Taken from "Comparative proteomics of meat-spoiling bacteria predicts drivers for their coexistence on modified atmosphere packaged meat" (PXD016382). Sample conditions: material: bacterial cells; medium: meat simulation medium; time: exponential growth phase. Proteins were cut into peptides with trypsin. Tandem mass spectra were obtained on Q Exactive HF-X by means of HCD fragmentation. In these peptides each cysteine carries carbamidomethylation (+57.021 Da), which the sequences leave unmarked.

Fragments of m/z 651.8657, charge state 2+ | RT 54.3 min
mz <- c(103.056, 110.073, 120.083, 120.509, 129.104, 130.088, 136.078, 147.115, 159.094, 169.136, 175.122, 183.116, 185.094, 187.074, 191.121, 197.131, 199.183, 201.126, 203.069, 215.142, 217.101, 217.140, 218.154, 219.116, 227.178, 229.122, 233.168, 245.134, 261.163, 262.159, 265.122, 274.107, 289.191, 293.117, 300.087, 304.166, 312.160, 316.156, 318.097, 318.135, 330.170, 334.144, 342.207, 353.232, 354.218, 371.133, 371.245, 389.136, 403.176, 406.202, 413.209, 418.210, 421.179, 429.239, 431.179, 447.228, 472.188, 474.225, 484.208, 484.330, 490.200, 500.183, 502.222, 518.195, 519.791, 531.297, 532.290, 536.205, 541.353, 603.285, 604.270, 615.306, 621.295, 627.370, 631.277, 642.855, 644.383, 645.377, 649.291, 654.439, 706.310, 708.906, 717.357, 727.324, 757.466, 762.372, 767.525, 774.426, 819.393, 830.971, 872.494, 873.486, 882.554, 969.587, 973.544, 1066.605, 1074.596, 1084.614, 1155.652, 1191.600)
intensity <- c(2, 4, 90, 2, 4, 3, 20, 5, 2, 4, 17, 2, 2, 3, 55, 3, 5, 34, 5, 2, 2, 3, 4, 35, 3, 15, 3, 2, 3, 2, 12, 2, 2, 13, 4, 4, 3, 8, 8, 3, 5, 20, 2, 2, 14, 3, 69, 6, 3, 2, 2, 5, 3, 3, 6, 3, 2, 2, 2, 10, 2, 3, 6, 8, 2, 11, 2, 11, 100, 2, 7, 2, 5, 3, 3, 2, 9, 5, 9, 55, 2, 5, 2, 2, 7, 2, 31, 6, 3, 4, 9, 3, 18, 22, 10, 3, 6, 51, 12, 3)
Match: FADSDLIGIPVR
Assignment confidence: weak
Competing matches: FADSDLIGLPVR (weak)
Ion assignments for the leading candidate: y1 175.122, y3 371.245, y4 484.330, y5 541.353, y6 654.439, y7 767.525, y8 882.554, y9 969.587, y10 1084.614, y11 1155.652, b2 219.116, b3 334.144, b4 421.179, b5 536.205, b6 649.291, b7 762.372, b8 819.393, y3-H2O 353.232, y3-NH3 354.218, y10-H2O 1066.605, b5-H2O 518.195, b6-H2O 631.277, a2 191.121, a6 621.295, precursor-H2O^2 642.855, int(PV-CO) 169.136, int(AD) 187.074, int(PV) 197.131, int(LI-CO) 199.183, int(DS) 203.069, int(LI) 227.178, int(ADS) 274.107, int(DSD-H2O) 300.087, int(SDL) 316.156, int(DSD) 318.097, int(DLI) 342.207, int(ADSD) 389.136, int(SDLI) 429.239, imm. F 120.083
Looks chimeric with: DLTTDLIINER (2+, m/z 651.86): b2 229.122, y2 304.166, b3 330.170, y3 418.210, y4 531.297, y5 644.383, y6 757.466, y7 872.494, y8 973.544, y9 1074.596